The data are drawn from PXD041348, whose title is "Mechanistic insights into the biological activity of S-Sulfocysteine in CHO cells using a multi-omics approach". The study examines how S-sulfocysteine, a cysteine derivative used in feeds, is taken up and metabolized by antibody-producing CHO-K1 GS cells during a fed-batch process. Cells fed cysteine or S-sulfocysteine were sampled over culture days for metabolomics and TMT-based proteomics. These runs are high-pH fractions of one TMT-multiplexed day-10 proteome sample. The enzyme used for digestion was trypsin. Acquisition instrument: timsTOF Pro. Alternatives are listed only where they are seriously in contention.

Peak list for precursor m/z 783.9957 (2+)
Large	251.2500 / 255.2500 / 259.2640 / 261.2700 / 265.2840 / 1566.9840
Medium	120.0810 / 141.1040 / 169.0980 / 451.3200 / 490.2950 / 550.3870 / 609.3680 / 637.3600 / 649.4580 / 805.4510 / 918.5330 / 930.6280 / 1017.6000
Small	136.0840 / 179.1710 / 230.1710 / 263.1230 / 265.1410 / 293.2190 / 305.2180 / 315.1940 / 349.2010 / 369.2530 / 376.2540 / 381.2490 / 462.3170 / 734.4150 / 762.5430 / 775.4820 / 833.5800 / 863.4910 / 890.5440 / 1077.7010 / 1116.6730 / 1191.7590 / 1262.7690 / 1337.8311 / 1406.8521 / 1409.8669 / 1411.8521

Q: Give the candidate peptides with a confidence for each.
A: {"[TMTpro]-ANFPALVVK[TMTpro]": 0.99}

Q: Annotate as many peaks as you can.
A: 1566.98 precursor, 930.63 y6, 637.36 b3, 918.53 b6, 649.46 y3, 550.39 y2, 609.37 a3, 490.30 b2, 451.32 y1, 1017.60 b7, 120.08 imm F, 805.45 b5, 1116.67 b8, 775.48 precursor-17^2+, 762.54 y4, 890.54 a6, 376.25 b1, 833.58 y5, 734.42 b4, 1077.70 y7, 1191.76 y8

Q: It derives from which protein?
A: Trifunctional purine biosynthetic protein adenosine-3 (Gart, G3GT56), residues 140 to 148 (not unique: other genes encoding it, 1).